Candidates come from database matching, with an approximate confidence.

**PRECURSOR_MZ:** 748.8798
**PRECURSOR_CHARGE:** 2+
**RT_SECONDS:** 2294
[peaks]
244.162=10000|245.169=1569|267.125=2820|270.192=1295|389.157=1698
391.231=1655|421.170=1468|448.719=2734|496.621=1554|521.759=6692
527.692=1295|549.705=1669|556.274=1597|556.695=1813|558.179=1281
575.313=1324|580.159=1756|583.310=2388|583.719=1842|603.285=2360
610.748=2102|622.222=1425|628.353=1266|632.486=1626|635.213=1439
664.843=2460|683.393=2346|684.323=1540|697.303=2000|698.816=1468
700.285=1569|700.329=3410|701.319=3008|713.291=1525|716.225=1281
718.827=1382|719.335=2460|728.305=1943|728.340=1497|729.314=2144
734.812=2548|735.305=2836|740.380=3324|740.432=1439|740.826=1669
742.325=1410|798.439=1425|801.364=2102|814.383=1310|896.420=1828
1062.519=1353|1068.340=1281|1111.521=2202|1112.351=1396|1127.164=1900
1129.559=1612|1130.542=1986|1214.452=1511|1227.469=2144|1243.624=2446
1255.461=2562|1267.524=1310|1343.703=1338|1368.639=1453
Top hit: LRDAEDTLQSLVH
Confidence in the match: confident, 98%
Runners-up: none in contention
Modifications: none
Molecular formula: C63H105N19O23
Share of listed intensity explained: 21%
Cleavages seen: 6 of 12
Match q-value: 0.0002
Precursor neutral mass: 1495.745 Da
Residues the ladder does not order: L1-R2, D3-D6, L11-H13
Peak annotations: 270.192 = b2, 448.719 = b8-18(2+), 521.759 = b9(2+), 556.274 = b10-18(2+), 583.310 = y5, 700.329 = b6, 740.380 = p-17(2+), 801.364 = b7, 1111.521 = b10-18, 1129.559 = b10

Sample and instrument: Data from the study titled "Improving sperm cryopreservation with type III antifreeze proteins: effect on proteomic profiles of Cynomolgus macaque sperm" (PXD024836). The sample: organism: Macaca fascicularis; material: sperm. The protein sample was treated with trypsin for digestion. Spectra from timsTOF Pro.